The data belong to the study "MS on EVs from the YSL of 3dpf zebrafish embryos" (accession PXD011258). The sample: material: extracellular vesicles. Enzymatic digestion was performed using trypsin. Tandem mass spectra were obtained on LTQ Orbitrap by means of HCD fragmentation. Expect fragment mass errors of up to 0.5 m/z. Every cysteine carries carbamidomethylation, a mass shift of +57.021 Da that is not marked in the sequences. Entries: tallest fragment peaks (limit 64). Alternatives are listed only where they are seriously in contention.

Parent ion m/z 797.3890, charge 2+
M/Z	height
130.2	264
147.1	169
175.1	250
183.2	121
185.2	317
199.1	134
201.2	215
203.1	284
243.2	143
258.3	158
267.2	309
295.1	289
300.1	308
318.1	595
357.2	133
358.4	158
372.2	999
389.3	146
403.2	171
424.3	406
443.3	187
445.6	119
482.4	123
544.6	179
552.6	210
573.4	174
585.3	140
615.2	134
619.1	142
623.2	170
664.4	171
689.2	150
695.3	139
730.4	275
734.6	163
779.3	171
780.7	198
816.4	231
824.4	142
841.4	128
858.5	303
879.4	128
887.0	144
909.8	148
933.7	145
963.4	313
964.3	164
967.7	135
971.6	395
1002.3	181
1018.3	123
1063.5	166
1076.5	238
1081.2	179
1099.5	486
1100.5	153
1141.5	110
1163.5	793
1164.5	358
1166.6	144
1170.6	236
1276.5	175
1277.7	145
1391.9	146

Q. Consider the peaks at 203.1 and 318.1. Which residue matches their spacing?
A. Delta = 115.0; match: aspartate (D) (residue mass 115.0).

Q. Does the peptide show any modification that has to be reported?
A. Yes. What should be reported: oxidation on M7.

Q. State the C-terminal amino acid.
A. K (lysine).

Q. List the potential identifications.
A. TTDLSLM(+15.99)TYYLEK
Probability correct: 99%
Other contenders: none

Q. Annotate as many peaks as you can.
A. 1163.5 is y9; 318.1 is b3; 1164.5 is y9 M+1; 185.2 is b2-H2O; 963.4 is y7; 300.1 is b3-H2O; 203.1 is b2; 175.1 is a2; 1076.5 is y8; 816.4 is y6; 1276.5 is y10; 403.2 is a4; 147.1 is y1; 964.3 is y7 M+1; 389.3 is y3; 1277.7 is y10 M+1; 879.4 is b8; 482.4 is y7(2+)

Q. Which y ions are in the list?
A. y1, y3, y6, y7, y8, y9 and y10.